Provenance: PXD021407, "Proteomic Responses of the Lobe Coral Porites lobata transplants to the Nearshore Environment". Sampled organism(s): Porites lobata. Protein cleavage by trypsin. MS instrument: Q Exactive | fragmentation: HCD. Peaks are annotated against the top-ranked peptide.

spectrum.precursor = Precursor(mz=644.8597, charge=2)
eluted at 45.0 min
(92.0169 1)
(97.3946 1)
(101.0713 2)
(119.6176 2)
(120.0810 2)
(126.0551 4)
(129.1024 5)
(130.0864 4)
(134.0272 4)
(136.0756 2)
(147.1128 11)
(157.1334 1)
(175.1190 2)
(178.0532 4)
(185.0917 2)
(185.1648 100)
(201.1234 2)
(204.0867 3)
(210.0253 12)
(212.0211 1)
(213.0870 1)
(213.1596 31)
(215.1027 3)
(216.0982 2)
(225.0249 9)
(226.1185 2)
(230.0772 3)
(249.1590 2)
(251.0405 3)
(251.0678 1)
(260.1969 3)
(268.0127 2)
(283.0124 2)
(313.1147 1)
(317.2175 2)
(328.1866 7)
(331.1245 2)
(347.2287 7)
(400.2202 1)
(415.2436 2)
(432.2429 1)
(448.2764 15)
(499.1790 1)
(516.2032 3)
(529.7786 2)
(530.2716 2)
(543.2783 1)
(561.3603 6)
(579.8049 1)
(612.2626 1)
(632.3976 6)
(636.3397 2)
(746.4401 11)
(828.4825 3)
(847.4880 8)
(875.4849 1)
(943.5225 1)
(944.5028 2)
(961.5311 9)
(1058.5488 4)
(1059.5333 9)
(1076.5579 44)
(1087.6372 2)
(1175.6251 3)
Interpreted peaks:
- 147.1128: y1 +K
- 260.1969: y2 +I
- 347.2287: y3 +S
- 448.2764: y4 +T
- 561.3603: y5 +I
- 632.3976: y6 +A
- 746.4401: y7 +N
- 847.4880: y8 +T
- 961.5311: y9 +N
- 1076.5579: y10 +D
- 1175.6251: y11 +V
- 213.1596: b2 +LV
- 328.1866: b3 +D
- 543.2783: b5 +NT
- 129.1024: y1-H2O
- 130.0864: y1-NH3
- 415.2436: y8-H2O²⁺
- 943.5225: y9-H2O
- 944.5028: y9-NH3
- 1058.5488: y10-H2O
- 1059.5333: y10-NH3
- 529.7786: y10-H2O²⁺
- 530.2716: y10-NH3²⁺
- 579.8049: y11-NH3²⁺
- 185.1648: a2
- 636.3397: prec-NH3²⁺
- 201.1234: internal SI
- 215.1027: internal VD
- 216.0982: internal NT
- 230.0772: internal DN
- 313.1147: internal DNT-H2O
- 331.1245: internal DNT
- 400.2202: internal TNAI
Likeliest peptide: LVDNTNAITSIK (prob. 99%)
Mods: none
Error: +1.1 ppm
Share of listed intensity explained: 79%
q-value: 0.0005
Taxon: Porites lobata
Neutral mass: 1287.705 Da
Termini: one end was not made by the enzyme
Residues the ladder does not order: none